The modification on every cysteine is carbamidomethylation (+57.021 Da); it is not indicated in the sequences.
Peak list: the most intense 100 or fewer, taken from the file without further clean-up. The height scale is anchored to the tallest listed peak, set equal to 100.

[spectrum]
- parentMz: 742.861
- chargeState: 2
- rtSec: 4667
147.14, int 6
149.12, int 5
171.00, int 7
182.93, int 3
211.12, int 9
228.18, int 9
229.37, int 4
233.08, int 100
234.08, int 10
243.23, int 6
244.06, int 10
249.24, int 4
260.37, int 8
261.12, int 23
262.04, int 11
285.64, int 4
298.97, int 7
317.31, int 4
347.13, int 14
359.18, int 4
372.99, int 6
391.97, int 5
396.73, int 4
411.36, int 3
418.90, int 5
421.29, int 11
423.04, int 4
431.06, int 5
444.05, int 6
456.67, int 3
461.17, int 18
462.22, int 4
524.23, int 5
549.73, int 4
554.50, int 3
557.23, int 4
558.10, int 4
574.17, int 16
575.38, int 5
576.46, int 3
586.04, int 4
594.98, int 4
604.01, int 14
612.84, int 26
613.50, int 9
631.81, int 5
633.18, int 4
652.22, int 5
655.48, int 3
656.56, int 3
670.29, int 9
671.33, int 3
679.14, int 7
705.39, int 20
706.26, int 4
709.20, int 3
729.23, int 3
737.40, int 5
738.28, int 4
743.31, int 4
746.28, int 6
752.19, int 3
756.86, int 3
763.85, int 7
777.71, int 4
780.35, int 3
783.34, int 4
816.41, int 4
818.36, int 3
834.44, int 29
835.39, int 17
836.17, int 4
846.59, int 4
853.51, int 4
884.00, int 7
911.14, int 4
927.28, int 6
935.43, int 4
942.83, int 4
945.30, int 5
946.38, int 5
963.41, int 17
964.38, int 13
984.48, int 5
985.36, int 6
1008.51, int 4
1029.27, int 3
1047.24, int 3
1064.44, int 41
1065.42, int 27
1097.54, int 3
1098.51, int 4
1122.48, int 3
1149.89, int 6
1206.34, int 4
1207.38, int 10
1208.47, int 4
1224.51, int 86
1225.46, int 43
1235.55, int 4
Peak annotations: y1 +K 147.14, y3 +SL 347.13, y4 +N 461.17, y5 +L 574.17, y6 +M 705.39, y7 +E 834.44, y8 +E 963.41, y9 +T 1064.44, y10 +C 1224.51, y10(2+) 612.84, b2 +FI 261.12, b3 +C 421.29, b6 +TEE 780.35, y5-NH3 557.23, y7-H2O 816.41, y8-NH3 946.38, b2-NH3 244.06, b5-H2O 633.18, a2 233.08, b10-H2O or y10-NH3 1207.38, y4+i 462.22, y6+i 706.26, y7+i 835.39, y8+i 964.38, y9+i 1065.42
Top candidate: FICTEEMLNSLK, confident, 99%
Mods: only the fixed ones
Molecular formula: C64H105N15O21S2
Calculated mass: 1483.7051 Da
Bonds covered: 9 of 11
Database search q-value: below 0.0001
Measured neutral mass: 1483.707 Da
Stretches of unproven order: F1-I2, S10-L11

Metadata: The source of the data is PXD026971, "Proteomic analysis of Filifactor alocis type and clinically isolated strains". Sample origin: Filifactor alocis. Recorded for this sample: material: cells; medium: fastidious anaerobe agar; time: 3 days; extract: tryptic digest (PreOmics iST). Protease: trypsin. The instrument in this experiment was Orbitrap Fusion; ions were fragmented by HCD. Fragment m/z values are accurate only to about 0.5.